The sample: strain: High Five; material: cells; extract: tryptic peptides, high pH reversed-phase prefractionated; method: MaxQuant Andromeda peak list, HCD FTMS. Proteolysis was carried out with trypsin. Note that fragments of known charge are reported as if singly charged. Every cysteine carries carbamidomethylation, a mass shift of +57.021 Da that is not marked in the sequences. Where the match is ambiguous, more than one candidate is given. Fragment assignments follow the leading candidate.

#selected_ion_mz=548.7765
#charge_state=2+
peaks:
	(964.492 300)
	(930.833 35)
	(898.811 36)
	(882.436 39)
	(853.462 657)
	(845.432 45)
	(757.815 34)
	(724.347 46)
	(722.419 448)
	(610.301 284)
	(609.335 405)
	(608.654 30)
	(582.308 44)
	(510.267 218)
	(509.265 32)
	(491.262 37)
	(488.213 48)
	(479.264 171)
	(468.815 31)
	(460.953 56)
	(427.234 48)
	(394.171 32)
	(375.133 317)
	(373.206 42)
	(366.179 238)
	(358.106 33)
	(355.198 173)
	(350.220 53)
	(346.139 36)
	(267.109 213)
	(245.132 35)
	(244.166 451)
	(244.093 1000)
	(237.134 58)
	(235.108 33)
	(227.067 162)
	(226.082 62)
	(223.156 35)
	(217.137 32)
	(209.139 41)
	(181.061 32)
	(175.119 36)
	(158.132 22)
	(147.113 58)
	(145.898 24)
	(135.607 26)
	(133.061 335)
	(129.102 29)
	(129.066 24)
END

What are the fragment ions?
mz,ion
147.113,y1 +K
244.166,y2 +P
373.206,y3 +E
510.267,y4 +H
609.335,y5 +V
722.419,y6 +I
853.462,y7 +M
427.234,y7++
491.262,y8++ +Q
244.093,b2 +DQ
375.133,b3 +M
488.213,b4 +I
724.347,b6 +VH
129.102,y1-H2O
355.198,y3-H2O
964.492,y8-NH3
226.082,b2-H2O
227.067,b2-NH3
358.106,b3-NH3
209.139,internal-VH-CO
217.137,internal-MI-CO
237.134,internal-VH
245.132,internal-MI
267.109,internal-HE
350.220,internal-IVH
366.179,internal-VHE
479.264,internal-IVHE

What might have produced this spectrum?
DQMIVHEPK
Certainty: very high

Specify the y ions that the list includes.
y1, y2, y3, y4, y5, y6, y7 and y8.

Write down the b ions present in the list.
b2, b3, b4 and b6.

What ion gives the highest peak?
It is b2 at m/z 244.093: the first 2 residues (DQ), charge 1+.